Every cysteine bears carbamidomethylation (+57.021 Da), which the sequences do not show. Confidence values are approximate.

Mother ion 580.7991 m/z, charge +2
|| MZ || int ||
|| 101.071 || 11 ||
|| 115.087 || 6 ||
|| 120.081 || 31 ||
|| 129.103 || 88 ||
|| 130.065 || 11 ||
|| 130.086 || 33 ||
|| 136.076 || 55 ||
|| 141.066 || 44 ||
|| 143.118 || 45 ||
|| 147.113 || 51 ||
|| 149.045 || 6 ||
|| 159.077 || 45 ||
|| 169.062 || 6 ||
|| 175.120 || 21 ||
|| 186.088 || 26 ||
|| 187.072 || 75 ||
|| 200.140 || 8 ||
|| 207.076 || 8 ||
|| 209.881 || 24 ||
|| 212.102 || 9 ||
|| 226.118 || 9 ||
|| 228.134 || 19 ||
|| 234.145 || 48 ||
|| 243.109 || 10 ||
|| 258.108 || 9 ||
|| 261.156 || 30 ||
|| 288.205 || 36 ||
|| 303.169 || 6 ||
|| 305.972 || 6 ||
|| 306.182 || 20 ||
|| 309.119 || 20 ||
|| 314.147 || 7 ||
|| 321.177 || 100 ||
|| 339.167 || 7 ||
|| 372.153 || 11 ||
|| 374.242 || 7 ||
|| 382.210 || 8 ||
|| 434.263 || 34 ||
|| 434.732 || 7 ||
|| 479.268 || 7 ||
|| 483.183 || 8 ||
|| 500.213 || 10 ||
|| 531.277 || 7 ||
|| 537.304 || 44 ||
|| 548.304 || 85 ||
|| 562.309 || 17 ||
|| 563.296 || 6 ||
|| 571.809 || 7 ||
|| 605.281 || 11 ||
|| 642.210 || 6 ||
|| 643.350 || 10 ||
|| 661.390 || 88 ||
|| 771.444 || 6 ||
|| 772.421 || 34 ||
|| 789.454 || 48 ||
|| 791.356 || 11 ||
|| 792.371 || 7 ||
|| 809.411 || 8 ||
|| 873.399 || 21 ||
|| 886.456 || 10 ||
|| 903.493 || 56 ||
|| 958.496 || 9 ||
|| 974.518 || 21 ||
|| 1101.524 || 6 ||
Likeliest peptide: ADANQLNISSK (99%)
PTMs: none
Theoretical neutral mass: 1159.5833 Da
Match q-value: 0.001
Protein match: serine-type D-Ala-D-Ala carboxypeptidase (dacF, Q18BF4)
Position in protein: 29-39
Cleavage: one end was not made by the enzyme
Order not fixed by the main ion series: A1-D2
Identified fragments: imm(Q) = 101.071 | y(1)-H2O = 129.103 | y(1)-NH3 = 130.086 | y(1) = 147.113 | a(2) = 159.077 | b(2)-H2O = 169.062 | int. AN = 186.088 | b(2) = 187.072 | int. LN-CO = 200.140 | int. LN = 228.134 | y(2) = 234.145 | int. NQ = 243.109 | b(3) = 258.108 | y(3)-H2O = 303.169 | int. ANQ = 314.147 | y(3) = 321.177 | b(4) = 372.153 | y(4) = 434.263 | b(5)-NH3 = 483.183 | b(5) = 500.213 | y(5)-NH3 = 531.277 | y(5) = 548.304 | y(6) = 661.390 | y(7)-H2O = 771.444 | y(7)-NH3 = 772.421 | y(7) = 789.454 | y(8)-NH3 = 886.456 | y(8) = 903.493 | y(9) = 974.518

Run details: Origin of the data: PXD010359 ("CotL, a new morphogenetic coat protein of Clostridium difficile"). The origin of the sample is Clostridioides difficile 630. Experimental condition: strain: 630; material: spores; extract: total spore proteins, urea 8 M. Protein digestion was performed with trypsin. MS instrument: Q Exactive HF | fragmentation: HCD.